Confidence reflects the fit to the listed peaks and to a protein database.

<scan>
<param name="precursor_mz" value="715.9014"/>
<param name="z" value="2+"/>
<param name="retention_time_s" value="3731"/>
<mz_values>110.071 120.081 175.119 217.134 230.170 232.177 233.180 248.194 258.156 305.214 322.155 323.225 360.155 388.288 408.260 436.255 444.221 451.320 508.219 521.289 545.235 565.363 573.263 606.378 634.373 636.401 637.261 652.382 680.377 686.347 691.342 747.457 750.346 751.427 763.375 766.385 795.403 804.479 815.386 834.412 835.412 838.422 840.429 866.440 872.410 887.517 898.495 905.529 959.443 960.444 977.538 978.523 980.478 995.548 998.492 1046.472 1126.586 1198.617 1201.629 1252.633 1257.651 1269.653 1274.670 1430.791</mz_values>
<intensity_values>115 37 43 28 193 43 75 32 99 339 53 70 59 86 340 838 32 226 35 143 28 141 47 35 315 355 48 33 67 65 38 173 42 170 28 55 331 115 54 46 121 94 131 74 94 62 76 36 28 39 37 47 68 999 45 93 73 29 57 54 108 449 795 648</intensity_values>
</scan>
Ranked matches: {"[TMTpro]-MPFDANK[TMTpro]": "high, 99%"}
Mods: a TMTpro tag on the N-terminus and a TMTpro tag on K7
Mass error: -0.2 ppm
Backbone bonds with an ion: 6 of 6
From protein: Beta-catenin-like protein 1 (Ctnnbl1, Q4V8K2)
Precursor neutral mass: 1429.788 Da
Order not shown by the fragments: none
Matched peaks: 995.548 = y6; 436.255 = b1; 1430.791 = precursor; 636.401 = y3; 408.260 = a1; 305.214 = cleaved tag; 795.403 = b4; 451.320 = y1; 751.427 = y4; 565.363 = y2; 898.495 = y5; 866.440 = b5; 980.478 = b6; 680.377 = b3; 360.155 = PFD internal; 978.523 = y6-NH3; 120.081 = imm F; 977.538 = y6-H2O; 652.382 = a3; 545.235 = PFDAN internal

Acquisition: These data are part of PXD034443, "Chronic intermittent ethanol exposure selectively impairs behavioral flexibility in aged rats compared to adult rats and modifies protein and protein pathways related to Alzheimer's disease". Species sampled: Rattus norvegicus. Experimental condition: material: hippocampus; time: young adult (8 weeks old at start); tmt mix: ethanol gavage and water gavage rats; fraction: 10. Proteolysis was carried out with trypsin. Instrument of acquisition: Q Exactive HF.